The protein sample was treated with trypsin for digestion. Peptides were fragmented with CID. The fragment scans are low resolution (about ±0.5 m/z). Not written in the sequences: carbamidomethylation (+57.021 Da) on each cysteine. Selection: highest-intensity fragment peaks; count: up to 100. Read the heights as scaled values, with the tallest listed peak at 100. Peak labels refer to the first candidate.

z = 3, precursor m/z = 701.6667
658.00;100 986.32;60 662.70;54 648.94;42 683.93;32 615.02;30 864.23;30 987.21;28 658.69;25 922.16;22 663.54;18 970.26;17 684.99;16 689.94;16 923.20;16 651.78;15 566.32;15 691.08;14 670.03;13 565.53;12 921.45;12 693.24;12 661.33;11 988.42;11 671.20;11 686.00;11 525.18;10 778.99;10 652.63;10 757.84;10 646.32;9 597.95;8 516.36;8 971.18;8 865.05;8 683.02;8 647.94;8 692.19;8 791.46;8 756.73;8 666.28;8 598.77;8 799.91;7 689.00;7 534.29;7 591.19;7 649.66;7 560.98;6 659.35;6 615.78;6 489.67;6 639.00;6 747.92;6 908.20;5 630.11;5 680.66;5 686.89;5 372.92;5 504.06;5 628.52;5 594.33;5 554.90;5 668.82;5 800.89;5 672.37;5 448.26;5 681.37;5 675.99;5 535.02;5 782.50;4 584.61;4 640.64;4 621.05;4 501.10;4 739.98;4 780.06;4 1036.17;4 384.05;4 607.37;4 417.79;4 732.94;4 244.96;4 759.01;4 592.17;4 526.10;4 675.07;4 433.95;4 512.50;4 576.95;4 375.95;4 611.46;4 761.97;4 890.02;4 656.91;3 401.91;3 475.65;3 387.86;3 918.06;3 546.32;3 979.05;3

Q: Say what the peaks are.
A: b17^3 (615.02); b18^3 (658.00); b12^2 (662.70); b16^2 (864.23); b17^2 (922.16); b18^2 (986.32)

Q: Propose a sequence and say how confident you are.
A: HKDSAVQETAQESTSKDEL
Chance of being right: 99%

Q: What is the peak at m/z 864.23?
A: Ion b16^2 is the peak at m/z 864.23: the first 16 residues (HKDSAVQETAQESTSK), charge 2+.

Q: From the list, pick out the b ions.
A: b12, b16, b17 and b18.

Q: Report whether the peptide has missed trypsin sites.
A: 2, namely after K2 and K16.